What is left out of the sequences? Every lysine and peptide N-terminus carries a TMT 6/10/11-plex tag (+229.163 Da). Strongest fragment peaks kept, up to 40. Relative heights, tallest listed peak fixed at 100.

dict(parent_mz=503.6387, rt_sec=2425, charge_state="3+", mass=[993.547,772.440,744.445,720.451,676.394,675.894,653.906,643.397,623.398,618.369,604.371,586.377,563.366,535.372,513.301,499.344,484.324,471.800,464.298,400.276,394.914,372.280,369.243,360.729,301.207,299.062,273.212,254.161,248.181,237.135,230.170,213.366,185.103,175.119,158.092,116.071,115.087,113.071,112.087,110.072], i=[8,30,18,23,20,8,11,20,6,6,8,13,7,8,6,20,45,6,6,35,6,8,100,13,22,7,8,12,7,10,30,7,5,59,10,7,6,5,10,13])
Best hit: AVVSGEPRPLVR [secure]
Error: -6.3 ppm | Intensity explained: 79% | Backbone bonds with an ion: 9 of 11 | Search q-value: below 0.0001 | Precursor neutral mass: 1507.894 Da | Residues the ladder does not order: P7-R8, P9-L10
Fragment annotation: 175.119 [y1], 484.324 [y4], 369.243 [y6++], 301.207 [b1], 400.276 [b2], 499.344 [b3], 586.377 [b4], 643.397 [b5], 772.440 [b6], 513.301 [b8++], 618.369 [b10++], 158.092 [y1-NH3], 623.398 [y5-NH3], 720.451 [y6-NH3], 360.729 [y6-NH3++], 993.547 [y9-NH3], 273.212 [a1], 372.280 [a2], 744.445 [a6], 254.161 [PR internal], 464.298 [PRPL internal], 563.366 [PRPLV internal], 112.087 [imm R-NH3], 230.170 [whole tag]

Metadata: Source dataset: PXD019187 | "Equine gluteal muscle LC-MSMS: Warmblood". The origin of the sample is Equus caballus. The study asks which molecular changes drive myofibrillar myopathy (MFM) in Warmblood horses. Gluteus medius biopsies from 5 MFM and 4 control Warmblood horses were profiled by TMT10 quantitative proteomics alongside a separate mRNA-seq dataset. Sample details: strain: Warmblood; material: gluteus medius muscle; mixed groups: myofibrillar myopathy and control horses in one TMT10 set; extract: RIPA buffer protein extract, tryptic peptides. Digest: trypsin. MS used: Q Exactive HF.